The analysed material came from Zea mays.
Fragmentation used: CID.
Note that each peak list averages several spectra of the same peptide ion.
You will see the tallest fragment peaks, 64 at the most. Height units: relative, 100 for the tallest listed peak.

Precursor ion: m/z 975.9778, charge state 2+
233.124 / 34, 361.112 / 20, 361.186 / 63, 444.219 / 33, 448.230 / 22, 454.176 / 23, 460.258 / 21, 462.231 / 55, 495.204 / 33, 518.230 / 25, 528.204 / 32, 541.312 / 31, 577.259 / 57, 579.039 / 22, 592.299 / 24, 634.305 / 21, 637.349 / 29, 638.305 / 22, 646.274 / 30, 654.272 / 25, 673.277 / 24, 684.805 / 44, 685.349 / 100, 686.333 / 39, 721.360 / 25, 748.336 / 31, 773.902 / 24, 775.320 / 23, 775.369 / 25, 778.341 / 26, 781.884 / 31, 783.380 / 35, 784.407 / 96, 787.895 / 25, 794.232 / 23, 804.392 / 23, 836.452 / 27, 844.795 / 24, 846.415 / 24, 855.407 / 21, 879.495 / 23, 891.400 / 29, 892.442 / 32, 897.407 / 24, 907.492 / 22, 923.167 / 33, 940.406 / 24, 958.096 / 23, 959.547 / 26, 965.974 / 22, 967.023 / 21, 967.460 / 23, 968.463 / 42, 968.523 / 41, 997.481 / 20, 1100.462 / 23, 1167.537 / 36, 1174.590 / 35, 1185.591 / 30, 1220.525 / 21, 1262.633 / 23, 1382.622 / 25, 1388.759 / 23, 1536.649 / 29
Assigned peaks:
  685.35 y5
  784.41 y6
  1174.59 y9
  891.40 b8
  1167.54 b10
  879.50 y7-18
  787.90 y13-17(2+)
  673.28 b6-17
  233.12 a2
  967.46 parent-17(2+)
Assignment: PYVTDNSNYIVDLYFK (prob. 90%)
Chemical formula: C92H131N19O28; Cleavages seen: 4 of 15